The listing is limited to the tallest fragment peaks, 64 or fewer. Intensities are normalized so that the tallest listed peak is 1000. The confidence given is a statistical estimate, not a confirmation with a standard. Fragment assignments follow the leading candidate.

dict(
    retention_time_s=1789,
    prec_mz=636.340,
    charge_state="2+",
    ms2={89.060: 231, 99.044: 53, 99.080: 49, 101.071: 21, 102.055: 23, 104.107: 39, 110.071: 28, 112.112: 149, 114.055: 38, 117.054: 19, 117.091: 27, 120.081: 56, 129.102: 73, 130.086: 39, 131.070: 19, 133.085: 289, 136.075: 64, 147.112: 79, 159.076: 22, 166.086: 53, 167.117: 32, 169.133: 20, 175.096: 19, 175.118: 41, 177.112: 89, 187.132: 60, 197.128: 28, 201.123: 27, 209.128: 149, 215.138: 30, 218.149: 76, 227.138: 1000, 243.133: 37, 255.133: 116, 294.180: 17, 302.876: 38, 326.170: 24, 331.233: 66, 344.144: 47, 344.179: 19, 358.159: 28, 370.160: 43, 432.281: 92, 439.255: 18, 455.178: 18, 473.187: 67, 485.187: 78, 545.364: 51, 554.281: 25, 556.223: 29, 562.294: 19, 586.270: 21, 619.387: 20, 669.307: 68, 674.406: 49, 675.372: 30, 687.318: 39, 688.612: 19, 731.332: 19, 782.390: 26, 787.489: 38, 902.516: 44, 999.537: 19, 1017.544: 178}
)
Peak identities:
147.112 y1
218.149 y2
331.233 y3
432.281 y4
545.364 y5
674.406 y6
787.489 y7
902.516 y8
1017.544 y9
255.133 b2
370.160 b3
485.187 b4
129.102 y1-H2O
130.086 y1-NH3
201.123 y2-NH3
999.537 y9-H2O
114.055 a1
227.138 a2
197.128 LT-H2O internal
215.138 LT internal
243.133 LE internal
326.170 ELT-H2O internal
344.144 IDD internal
344.179 ELT internal
358.159 DLE internal
473.187 DDLE internal
102.055 imm. E
Possible peptides:
* (+26)-DIDDLELTLAK [0.85]
Neutral mass: 1270.665 Da
Stretches of unproven order: D1-I2

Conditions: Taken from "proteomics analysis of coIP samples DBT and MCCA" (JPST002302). The sample analysed here came from Mus musculus. Conditions of this sample: genotype: wild type; treatment: anti-MCCA antibody pull-down. Protein cleavage by trypsin. Spectra from Q Exactive, fragmentation method HCD.